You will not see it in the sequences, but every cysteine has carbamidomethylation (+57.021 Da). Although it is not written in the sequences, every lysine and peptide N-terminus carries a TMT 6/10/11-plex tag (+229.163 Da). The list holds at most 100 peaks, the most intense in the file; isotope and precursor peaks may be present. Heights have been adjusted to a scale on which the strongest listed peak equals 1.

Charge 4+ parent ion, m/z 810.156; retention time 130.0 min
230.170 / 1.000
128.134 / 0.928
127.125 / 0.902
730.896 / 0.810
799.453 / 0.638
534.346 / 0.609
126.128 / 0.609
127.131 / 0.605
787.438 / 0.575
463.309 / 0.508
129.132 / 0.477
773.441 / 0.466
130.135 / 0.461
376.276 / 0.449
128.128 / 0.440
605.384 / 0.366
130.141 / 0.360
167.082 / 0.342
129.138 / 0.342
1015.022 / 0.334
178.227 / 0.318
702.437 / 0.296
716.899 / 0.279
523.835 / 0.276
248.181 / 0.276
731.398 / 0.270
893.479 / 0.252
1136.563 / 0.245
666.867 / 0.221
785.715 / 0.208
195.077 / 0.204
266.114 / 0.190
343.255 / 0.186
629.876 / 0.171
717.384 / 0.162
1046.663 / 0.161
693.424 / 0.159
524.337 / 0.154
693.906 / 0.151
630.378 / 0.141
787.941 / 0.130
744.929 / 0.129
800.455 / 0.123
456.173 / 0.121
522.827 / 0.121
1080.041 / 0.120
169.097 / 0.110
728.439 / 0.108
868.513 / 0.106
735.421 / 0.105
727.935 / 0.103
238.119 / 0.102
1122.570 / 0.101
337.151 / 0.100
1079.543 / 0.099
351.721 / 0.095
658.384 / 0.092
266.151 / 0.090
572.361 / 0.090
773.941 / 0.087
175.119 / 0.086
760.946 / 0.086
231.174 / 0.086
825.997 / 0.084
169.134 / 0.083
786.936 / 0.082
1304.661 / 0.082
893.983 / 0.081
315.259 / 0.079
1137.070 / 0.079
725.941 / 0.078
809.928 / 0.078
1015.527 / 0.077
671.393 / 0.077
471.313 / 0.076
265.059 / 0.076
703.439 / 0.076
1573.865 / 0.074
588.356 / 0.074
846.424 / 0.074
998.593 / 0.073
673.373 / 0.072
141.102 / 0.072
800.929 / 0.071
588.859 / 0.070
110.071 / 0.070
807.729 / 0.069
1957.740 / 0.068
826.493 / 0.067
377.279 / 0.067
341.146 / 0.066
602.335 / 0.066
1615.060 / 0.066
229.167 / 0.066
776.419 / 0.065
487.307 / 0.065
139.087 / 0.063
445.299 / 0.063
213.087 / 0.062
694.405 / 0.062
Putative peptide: IQMDEEKQIPDQDENPS(ph)PAASK (0.99)
Modifications: phosphorylation on S17; Molecular formula: C126[13C]12H225N31[15N]3O50PS; Theoretical neutral mass: 3236.5881 Da; Matched intensity: 63%; Protein match: Serine/threonine-protein kinase 10 (Stk10, O55098); Location: 421-442; Residues the ladder does not order: M3-D4, E6-K7, P10-D11, Q12-D13, P16-S17
Annotation: 126.128: reporter, 127.125: reporter, 127.131: reporter, 128.128: reporter, 128.134: reporter, 129.132: reporter, 129.138: reporter, 130.135: reporter, 130.141: reporter, 230.170: intact tag, 231.174: intact tag M+1, 315.259: a1, 341.146: PDQ internal, 343.255: b1, 351.721: y5++, 376.276: y1, 377.279: y1 M+1, 445.299: y2-H2O, 456.173: PDQD internal, 463.309: y2, 471.313: b2, 534.346: y3, 588.356: y4-NH3, 605.384: y4, 666.867: b7++, 702.437: y5, 703.439: y5 M+1, 717.384: b4, 730.896: b8++, 731.398: b8++ M+1, 787.438: b9++, 787.941: b9++ M+1, 846.424: b5, 868.513: y7-H3PO4, 893.479: b11++, 893.983: b11++ M+1, 1015.022: b13++, 1015.527: b13++ M+1, 1079.543: b14++, 1080.041: b14++ M+1, 1136.563: b15++, 1137.070: b15++ M+1, 1573.865: b9

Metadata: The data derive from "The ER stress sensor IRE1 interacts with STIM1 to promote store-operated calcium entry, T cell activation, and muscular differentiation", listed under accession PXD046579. Sample: Mus musculus. Recorded for this sample: strain: mouse embryonic fibroblasts; material: cells; medium: 25 mM glucose medium; extract: Fe-NTA phosphopeptide enrichment; mixed genotypes: IRE1 knockout and IRE1 knockout with IRE1-HA re-expression. The proteins underwent trypsin digestion. Fragmentation by HCD; spectra measured on Orbitrap Fusion Lumos.